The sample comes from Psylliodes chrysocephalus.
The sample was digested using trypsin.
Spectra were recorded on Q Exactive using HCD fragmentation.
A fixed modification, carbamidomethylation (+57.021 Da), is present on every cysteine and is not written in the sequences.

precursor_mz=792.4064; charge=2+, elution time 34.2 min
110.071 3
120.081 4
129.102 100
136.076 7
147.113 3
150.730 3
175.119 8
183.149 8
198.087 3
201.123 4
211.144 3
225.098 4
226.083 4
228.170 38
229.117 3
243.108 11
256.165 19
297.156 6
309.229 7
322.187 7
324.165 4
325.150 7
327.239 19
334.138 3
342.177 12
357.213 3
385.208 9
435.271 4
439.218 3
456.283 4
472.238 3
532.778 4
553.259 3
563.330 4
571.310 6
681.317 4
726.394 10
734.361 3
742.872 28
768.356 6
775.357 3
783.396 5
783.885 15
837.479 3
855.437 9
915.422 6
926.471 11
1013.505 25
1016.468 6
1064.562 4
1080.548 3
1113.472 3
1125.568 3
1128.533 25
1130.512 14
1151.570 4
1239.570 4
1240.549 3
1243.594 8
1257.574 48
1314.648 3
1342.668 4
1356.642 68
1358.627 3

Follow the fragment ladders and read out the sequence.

In neutral form, the 2+ precursor at m/z 792.4064 has a mass of 1582.798 Da.

y series, read from the C-terminus, starting from water plus a proton (19.018):
y1 175.119: +156.101 = R
y2 322.187: +147.068 = F
y3 435.271: +113.084 = L/I
y4 563.330: +128.059 = Q
y5 726.394: +163.064 = Y
y6 855.437: +129.043 = E
y7 926.471: +71.034 = A
y8 1013.505: +87.034 = S
y9 1128.533: +115.028 = D
y10 1257.574: +129.041 = E
y11 1356.642: +99.068 = V
Step from the last y ion to MH+: 227.16 = possibly K + V

b ladder, starting at 1.007 for a proton, read from the N-terminus:
b2 228.170: +227.163 = possibly K + V
b3 327.239: +99.069 = V
b4 456.283: +129.044 = E
b5 571.310: +115.027 = D

Sequence with mass gaps: (227.163 Da)VEDSAEYQLFR. I and L are not distinguished.

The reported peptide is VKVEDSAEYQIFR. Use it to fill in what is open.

227.163: VK, 227.163 by calculation
Total: 1582.799 Da calculated, 1582.798 Da from the precursor.

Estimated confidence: 0.99
Peak identities:
y11 1356.642
y10 1257.574
b2 228.170
y12²⁺ 742.872
y9 1128.533
y8 1013.505
b3 327.239
y7 926.471
y5 726.394
y6 855.437
y1 175.119
imm. Y 136.076
y2 322.187
b3-H2O 309.229
b5 571.310
prec-H2O²⁺ 783.396
imm. F 120.081
y3 435.271
b4 456.283
internal VE-CO 201.123
y4 563.330
y10-H2O 1239.570
y12-NH3²⁺ 734.361
internal KVE 357.213
b2-NH3 211.144
internal VE 229.117
internal KVED 472.238
y10-NH3 1240.549